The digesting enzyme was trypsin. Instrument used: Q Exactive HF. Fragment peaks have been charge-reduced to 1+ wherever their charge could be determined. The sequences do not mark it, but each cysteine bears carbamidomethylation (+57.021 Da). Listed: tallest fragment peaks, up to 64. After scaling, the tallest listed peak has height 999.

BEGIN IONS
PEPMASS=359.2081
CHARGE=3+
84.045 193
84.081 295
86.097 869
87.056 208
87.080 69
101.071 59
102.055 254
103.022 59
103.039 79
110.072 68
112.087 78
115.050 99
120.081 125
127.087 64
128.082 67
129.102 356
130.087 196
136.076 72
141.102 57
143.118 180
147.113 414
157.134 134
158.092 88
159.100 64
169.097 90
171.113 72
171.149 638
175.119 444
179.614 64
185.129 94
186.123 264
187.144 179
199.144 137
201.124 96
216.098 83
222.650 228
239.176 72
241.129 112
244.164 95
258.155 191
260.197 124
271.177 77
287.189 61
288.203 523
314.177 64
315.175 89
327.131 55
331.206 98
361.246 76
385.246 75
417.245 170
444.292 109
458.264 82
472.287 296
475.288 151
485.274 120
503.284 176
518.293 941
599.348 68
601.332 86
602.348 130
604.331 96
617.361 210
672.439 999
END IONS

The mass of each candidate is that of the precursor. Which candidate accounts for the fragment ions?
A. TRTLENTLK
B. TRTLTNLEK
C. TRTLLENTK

Option: A; peptide: TRTLENTLK. Matched b and y ion counts: 8 for A, 5 for B and 4 for C.

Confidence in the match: 99%
Peak labels:
* 84.045 = imm E-H2O
* 84.081 = imm K-NH3
* 86.097 = imm L/I
* 87.056 = imm N
* 102.055 = imm E
* 112.087 = imm R-NH3
* 129.102 = y1-H2O
* 130.087 = y1-NH3
* 147.113 = y1
* 241.129 = b2-NH3
* 258.155 = b2
* 260.197 = y2
* 331.206 = a3
* 361.246 = y3
* 444.292 = a4
* 458.264 = y4-NH3
* 472.287 = b4
* 475.288 = y4
* 601.332 = b5
* 604.331 = y5